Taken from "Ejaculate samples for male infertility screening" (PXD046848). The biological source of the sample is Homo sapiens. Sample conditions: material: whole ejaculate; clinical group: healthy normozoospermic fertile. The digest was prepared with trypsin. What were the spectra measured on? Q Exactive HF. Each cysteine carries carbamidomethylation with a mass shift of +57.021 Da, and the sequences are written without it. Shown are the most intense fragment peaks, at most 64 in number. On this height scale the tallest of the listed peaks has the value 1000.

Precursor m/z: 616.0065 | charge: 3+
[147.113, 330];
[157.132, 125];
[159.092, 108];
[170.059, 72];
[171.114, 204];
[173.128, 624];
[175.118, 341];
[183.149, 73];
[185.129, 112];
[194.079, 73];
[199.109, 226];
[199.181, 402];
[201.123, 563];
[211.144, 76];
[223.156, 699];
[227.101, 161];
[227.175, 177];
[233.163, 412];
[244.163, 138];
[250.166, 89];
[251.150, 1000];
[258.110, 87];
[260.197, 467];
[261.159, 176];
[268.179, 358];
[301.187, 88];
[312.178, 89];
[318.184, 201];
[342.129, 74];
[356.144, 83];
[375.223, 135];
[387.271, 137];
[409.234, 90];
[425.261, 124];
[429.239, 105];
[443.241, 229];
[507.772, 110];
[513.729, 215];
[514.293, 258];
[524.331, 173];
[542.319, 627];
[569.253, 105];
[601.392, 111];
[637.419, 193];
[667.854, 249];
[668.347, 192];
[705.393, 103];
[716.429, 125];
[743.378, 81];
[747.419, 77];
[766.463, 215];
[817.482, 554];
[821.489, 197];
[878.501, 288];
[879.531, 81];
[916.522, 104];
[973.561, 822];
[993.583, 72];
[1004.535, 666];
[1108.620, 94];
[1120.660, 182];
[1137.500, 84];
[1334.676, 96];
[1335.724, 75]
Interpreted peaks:
173.128 → a2
175.118 → y1
201.123 → b2
312.178 → y2
342.129 → PED internal
375.223 → y6-17^2+
425.261 → y3
524.331 → y4
569.253 → PEDNL internal
637.419 → y5
667.854 → y11^2+
766.463 → y6
879.531 → y7
993.583 → y8
1108.620 → y9
Suggested sequence: SLLPTPEDNLEIVLHR
How sure: 99%
Modified residues: none; Error: -1.1 ppm; Intensity explained: 21%; Backbone bonds with an ion: 11 of 15; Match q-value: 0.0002; Peptide ends: one end was not made by the enzyme; Stretches of unproven order: S1-L2, L3-T5, P6-E7